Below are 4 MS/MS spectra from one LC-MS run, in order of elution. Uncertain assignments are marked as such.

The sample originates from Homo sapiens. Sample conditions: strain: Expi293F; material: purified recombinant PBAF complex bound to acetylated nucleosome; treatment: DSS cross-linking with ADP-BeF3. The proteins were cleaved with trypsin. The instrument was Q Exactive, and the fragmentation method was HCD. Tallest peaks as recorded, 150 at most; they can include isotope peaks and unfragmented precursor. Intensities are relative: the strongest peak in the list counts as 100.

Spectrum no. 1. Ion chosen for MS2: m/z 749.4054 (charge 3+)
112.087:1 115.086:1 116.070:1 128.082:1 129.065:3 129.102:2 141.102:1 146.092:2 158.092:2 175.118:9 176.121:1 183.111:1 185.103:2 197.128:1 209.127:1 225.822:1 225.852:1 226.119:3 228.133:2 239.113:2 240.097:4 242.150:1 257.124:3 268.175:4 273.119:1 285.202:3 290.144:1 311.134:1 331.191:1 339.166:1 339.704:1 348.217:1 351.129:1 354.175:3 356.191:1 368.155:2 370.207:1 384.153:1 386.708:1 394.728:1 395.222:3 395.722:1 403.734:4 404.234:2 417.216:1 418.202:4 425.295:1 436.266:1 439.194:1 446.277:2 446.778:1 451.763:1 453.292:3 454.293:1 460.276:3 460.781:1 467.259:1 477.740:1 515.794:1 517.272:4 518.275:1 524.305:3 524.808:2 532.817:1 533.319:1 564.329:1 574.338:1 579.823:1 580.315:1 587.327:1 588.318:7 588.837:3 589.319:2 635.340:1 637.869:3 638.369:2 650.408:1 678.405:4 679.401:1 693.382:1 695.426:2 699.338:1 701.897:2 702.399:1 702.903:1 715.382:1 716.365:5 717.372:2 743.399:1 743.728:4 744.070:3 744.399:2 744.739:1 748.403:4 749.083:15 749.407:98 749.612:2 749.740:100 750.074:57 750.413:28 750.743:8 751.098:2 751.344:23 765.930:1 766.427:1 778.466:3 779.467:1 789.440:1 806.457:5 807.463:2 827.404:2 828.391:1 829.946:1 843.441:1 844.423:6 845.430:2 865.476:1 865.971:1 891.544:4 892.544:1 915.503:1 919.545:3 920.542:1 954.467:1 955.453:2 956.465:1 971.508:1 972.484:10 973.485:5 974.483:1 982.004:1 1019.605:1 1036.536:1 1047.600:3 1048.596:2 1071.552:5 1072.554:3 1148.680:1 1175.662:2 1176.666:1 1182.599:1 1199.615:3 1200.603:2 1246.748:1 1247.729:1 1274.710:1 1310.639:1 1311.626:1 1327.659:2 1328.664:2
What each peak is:
- 112.087: R-NH3 immonium
- 158.092: y1-NH3+
- 175.118: y1+
- 176.121: y1+ isotope
- 226.119: int PQ
- 228.133: int QV
- 242.150: int QI
- 257.124: int QQ
- 268.175: b2-NH3+
- 273.119: y2-NH3+
- 285.202: b2+
- 290.144: y2+
- 331.191: b6-NH3++
- 339.704: b6++
- 354.175: int PQQ
- 356.191: int QQV
- 370.207: int QQI
- 394.728: b7-H2O++
- 395.222: b7-NH3++
- 395.722: b7-NH3++ isotope
- 403.734: b7++
- 404.234: b7++ isotope
- 418.202: y3+
- 425.295: a4+
- 436.266: b4-NH3+
- 451.763: b8-NH3++
- 453.292: b4+
- 454.293: b4+ isotope
- 460.276: b8++
- 460.781: b8++ isotope
- 467.259: int PQQI
- 515.794: b9-NH3++
- 517.272: y4+
- 518.275: y4+ isotope
- 524.305: b9++
- 524.808: b9++ isotope
- 533.319: b5-NH3+
- 579.823: b10-NH3++
- 637.869: b11++
- 638.369: b11++ isotope
- 650.408: a6+
- 678.405: b6+
- 693.382: b12-NH3++
- 699.338: y6-NH3+
- 701.897: b12++
- 702.399: b12++ isotope
- 702.903: b12++ 2nd isotope
- 716.365: y6+
- 717.372: y6+ isotope
- 743.399: prec-H2O+++
- 743.728: prec-NH3+++
- 749.407: prec+++
- 749.740: prec+++ isotope
- 750.074: prec+++ 2nd isotope
- 750.413: prec+++ 3rd isotope
- 765.930: b13++
- 766.427: b13++ isotope
- 778.466: a7+
- 779.467: a7+ isotope
- 789.440: b7-NH3+
- 806.457: b7+
- 807.463: b7+ isotope
- 827.404: y7-NH3+
- 829.946: b14++
- 844.423: y7+
- 845.430: y7+ isotope
- 865.476: b15++
- 865.971: b15++ isotope
- 891.544: a8+
- 892.544: a8+ isotope
- 919.545: b8+
- 920.542: b8+ isotope
- 955.453: y8-NH3+
- 956.465: y8-NH3+ isotope
- 972.484: y8+
- 973.485: y8+ isotope
- 974.483: y8+ 2nd isotope
- 1019.605: a9+
- 1036.536: b18++
- 1047.600: b9+
- 1048.596: b9+ isotope
- 1071.552: y9+
- 1072.554: y9+ isotope
- 1175.662: b10+
- 1176.666: b10+ isotope
- 1182.599: y10-NH3+
- 1199.615: y10+
- 1274.710: b11+
- 1310.639: y11-NH3+
- 1327.659: y11+
- 1328.664: y11+ isotope
Possible peptides: {"KRPAPQQIQQVQQQAVQN[Deamidated]R": "almost certain"}
PTMs: deamidation on N18
Molecular formula: C94H160N34O30
Precursor error: -4.3 ppm
Protein: SWI/SNF-related matrix-associated actin-dependent regulator of chromatin subfamily D member 1 (SMARCD1, Q96GM5)
Order taken from the database: K1-R2, P3-A4, P5-Q6

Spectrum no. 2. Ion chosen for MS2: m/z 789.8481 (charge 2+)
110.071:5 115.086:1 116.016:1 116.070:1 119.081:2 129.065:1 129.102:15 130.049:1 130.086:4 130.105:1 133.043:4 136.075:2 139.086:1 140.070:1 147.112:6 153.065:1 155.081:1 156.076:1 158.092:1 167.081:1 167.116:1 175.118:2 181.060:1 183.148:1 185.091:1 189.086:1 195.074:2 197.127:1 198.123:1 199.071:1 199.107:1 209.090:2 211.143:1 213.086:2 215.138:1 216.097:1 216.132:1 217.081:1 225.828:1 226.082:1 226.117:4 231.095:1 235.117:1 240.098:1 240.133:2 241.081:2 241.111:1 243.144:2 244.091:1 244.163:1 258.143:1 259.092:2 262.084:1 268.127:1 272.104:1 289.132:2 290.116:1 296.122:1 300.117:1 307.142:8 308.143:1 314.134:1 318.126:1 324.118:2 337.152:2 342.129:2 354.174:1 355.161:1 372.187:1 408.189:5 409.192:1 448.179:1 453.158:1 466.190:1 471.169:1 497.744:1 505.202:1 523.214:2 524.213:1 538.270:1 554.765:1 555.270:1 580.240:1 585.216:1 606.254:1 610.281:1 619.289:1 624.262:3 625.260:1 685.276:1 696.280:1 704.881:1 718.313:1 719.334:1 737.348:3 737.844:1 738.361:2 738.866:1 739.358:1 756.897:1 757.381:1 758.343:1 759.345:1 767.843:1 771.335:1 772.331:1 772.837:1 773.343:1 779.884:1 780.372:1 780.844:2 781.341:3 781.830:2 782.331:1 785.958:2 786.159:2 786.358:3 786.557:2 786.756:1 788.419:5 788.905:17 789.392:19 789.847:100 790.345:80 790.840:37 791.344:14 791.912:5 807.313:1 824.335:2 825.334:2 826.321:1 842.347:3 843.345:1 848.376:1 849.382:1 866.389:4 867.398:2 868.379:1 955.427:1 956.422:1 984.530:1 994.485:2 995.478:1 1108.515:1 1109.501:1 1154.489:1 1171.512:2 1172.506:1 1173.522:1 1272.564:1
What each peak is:
- 129.102: y1-H2O+
- 130.086: y1-NH3+
- 130.105: y1-H2O+ isotope
- 133.043: C(cam) immonium
- 147.112: y1+
- 185.091: a2+
- 189.086: int TD-CO
- 195.074: b2-H2O+
- 197.127: int LT-H2O
- 199.071: int TD-H2O
- 213.086: b2+
- 215.138: int LT
- 216.097: int EN-CO
- 217.081: int TD
- 226.082: int EN-H2O
- 231.095: int EE-CO
- 240.133: int KE-H2O
- 241.081: int EE-H2O
- 243.144: int NK
- 244.091: int EN
- 258.143: int KE
- 259.092: int EE
- 262.084: int TC[Carbamidomethyl]
- 289.132: y2-H2O+
- 290.116: y2-NH3+
- 300.117: int TDT-H2O
- 307.142: y2+
- 308.143: y2+ isotope
- 314.134: a3+
- 318.126: int TDT
- 324.118: b3-H2O+
- 342.129: b3+
- 354.174: int ENK-H2O
- 372.187: int ENK
- 408.189: y3+
- 409.192: y3+ isotope
- 453.158: b4-H2O+
- 471.169: b4+
- 497.744: y8++
- 505.202: y4-H2O+
- 523.214: y4+
- 524.213: y4+ isotope
- 554.765: y9++
- 555.270: y9++ isotope
- 585.216: b5+
- 606.254: y5-H2O+
- 610.281: y10-H2O++
- 619.289: y10++
- 624.262: y5+
- 625.260: y5+ isotope
- 696.280: b6-NH3+
- 719.334: y6-H2O+
- 737.348: y6+
- 780.844: prec-H2O++
- 781.341: prec-NH3++
- 789.847: prec++
- 790.345: prec++ isotope
- 790.840: prec++ 2nd isotope
- 791.344: prec++ 3rd isotope
- 824.335: b7-H2O+
- 825.334: b7-NH3+
- 842.347: b7+
- 843.345: b7+ isotope
- 848.376: y7-H2O+
- 849.382: y7-H2O+ isotope
- 866.389: y7+
- 867.398: y7+ isotope
- 955.427: b8+
- 956.422: b8+ isotope
- 994.485: y8+
- 1108.515: y9+
- 1154.489: b10-NH3+
- 1171.512: b10+
- 1172.506: b10+ isotope
- 1272.564: b11+
Possible peptides: {"ET[Dehydrated]EENKELTDTC[Carbamidomethyl]K": "about even", "E[Dehydrated]TEENKELTDTC[Carbamidomethyl]K": "less likely", "ETE[Dehydrated]ENKELTDTC[Carbamidomethyl]K": "less likely"}
The site of the modification is ambiguous.
Protein: SWI/SNF complex subunit SMARCC1 (SMARCC1, Q92922)

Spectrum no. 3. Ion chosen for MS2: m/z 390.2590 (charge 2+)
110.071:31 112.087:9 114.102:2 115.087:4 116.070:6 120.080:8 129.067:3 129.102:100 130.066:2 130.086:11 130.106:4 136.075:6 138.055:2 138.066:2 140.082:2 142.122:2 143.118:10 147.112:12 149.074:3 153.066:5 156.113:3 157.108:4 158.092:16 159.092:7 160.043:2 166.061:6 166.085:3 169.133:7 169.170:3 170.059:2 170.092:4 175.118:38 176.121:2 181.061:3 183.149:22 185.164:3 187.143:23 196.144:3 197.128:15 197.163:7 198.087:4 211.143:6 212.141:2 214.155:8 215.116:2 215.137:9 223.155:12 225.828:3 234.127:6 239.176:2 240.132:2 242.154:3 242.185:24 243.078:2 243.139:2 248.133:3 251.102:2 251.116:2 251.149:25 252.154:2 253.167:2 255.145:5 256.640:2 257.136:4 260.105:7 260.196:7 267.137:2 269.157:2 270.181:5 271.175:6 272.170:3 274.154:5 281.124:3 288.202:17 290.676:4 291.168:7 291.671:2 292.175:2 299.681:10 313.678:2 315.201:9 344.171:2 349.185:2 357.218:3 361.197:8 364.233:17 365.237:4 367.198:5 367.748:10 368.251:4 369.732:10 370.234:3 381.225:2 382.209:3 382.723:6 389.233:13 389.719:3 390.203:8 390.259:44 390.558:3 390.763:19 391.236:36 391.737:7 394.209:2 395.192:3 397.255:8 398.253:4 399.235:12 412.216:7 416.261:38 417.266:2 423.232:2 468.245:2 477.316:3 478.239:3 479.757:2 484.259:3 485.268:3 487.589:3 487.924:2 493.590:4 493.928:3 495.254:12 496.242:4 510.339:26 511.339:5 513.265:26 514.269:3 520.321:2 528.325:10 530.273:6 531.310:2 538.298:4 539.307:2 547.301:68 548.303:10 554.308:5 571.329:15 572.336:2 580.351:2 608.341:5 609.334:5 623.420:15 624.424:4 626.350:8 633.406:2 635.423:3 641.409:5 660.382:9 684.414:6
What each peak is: -
Possible peptides: no confident match

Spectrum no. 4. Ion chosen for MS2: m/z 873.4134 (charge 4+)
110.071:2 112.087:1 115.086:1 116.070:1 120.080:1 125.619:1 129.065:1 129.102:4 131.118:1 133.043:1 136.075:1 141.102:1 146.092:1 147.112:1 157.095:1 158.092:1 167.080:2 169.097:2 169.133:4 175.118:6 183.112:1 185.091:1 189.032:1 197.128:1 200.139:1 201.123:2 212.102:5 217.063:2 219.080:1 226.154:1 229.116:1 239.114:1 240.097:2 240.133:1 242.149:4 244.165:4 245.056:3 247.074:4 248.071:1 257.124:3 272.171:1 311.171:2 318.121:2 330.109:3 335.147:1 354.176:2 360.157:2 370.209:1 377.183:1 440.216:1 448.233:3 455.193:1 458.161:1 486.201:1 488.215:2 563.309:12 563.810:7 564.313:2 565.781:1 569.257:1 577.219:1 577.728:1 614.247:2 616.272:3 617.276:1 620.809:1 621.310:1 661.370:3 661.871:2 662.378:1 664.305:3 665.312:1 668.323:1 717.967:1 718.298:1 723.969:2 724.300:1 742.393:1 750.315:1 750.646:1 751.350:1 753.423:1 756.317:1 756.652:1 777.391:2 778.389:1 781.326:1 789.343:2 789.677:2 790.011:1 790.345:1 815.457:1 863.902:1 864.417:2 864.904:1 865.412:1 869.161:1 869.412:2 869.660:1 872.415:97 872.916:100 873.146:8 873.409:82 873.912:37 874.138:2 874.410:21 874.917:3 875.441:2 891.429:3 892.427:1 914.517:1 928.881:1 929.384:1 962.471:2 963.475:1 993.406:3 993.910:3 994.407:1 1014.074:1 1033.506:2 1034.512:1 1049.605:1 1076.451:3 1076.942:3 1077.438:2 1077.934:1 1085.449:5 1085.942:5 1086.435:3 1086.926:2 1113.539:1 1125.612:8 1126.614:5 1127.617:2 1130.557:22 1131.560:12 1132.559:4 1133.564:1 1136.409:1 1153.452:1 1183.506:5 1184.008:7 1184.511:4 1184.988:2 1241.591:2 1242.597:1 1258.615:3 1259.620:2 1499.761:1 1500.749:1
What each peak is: -
Possible peptides: no confident match